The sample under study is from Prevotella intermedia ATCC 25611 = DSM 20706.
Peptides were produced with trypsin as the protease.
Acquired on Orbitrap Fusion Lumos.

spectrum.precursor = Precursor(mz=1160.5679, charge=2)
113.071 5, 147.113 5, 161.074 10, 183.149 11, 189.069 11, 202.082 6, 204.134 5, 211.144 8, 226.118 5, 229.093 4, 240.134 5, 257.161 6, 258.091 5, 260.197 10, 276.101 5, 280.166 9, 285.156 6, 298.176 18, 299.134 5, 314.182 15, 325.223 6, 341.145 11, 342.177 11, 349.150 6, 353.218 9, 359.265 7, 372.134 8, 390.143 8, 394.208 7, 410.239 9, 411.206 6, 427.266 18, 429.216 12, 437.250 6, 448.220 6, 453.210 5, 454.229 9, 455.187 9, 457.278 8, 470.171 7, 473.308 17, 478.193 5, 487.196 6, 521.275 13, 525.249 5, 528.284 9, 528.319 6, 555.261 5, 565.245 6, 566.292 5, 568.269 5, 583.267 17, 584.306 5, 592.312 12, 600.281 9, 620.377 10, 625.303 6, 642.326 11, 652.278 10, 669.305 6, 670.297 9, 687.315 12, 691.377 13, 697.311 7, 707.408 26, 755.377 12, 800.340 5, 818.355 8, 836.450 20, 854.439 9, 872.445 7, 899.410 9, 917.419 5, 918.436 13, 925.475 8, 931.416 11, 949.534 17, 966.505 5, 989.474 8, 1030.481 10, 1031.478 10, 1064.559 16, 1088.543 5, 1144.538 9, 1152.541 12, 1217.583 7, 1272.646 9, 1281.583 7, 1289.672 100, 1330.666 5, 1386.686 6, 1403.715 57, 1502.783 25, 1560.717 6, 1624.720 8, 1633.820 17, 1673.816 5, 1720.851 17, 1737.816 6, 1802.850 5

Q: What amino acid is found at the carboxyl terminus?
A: Lysine [K].

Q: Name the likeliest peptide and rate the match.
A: GMSNPLSMVNPQDIESFNVLK
ID confidence: 0.99

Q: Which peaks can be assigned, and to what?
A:
147.113  y1+
161.074  a2+
183.149  internal PL-CO
189.069  b2+
202.082  internal SN
211.144  internal PL
226.118  internal PQ
258.091  b3-H2O+
260.197  y2+
276.101  b3+
280.166  internal PLS-H2O
298.176  internal PLS
299.134  internal SNP
341.145  internal PQD
349.150  internal SFN
359.265  y3+
372.134  b4-H2O+
390.143  b4+
429.216  internal PLSM
448.220  internal SFNV
454.229  internal PQDI
455.187  internal NPQD
470.171  b5-NH3+
473.308  y4+
478.193  internal ESFN
487.196  b5+
528.284  internal PLSMV
583.267  internal PQDIE
600.281  b6+
620.377  y5+
642.326  internal PLSMVN
669.305  b7-H2O+
687.315  b7+
707.408  y6+
800.340  b8-H2O+
818.355  b8+
836.450  y7+
899.410  b9-H2O+
917.419  b9+
949.534  y8+
1064.559  y9+
1272.646  y11-NH3+
1289.672  y11+
1386.686  y12-NH3+
1403.715  y12+
1502.783  y13+
1633.820  y14+
1720.851  y15+